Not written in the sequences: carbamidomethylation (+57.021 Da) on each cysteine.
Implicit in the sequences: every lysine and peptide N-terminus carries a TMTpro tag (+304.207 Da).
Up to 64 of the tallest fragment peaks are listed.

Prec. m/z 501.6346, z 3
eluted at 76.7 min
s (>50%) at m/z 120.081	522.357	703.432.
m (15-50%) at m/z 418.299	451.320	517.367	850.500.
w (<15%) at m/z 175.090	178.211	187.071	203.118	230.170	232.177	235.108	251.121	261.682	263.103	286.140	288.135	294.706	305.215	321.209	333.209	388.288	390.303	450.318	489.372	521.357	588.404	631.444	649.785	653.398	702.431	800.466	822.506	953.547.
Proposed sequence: LVADFMAK [99%]
Modifications: only the fixed ones
Chemical formula: C57[13C]14H117N11[15N]4O17S
Calculated monoisotopic mass: 1501.8824 Da
Precursor error: -0.3 ppm
Share of listed intensity explained: 92%
Bond coverage: 7 of 7
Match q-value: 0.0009
Protein match: Alcohol dehydrogenase 1 (Adh1, P00329)
Residues: 332-339
Organism: Mus musculus
Residues the ladder does not order: none
Peak annotations:
imm F 120.081
int(AD) 187.071
int(DF-28) 235.108
y2^2+ 261.682
int(DF) 263.103
int(VAD) 286.140
tag ion 305.215
a1 390.303
b1 418.299
y1 451.320
a2 489.372
b2 517.367
y2 522.357
b3 588.404
y3 653.398
b4 703.432
y4 800.466
a5 822.506
b5 850.500

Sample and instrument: Derived from Mus musculus. The protease used was trypsin. For these spectra the fragmentation method was HCD.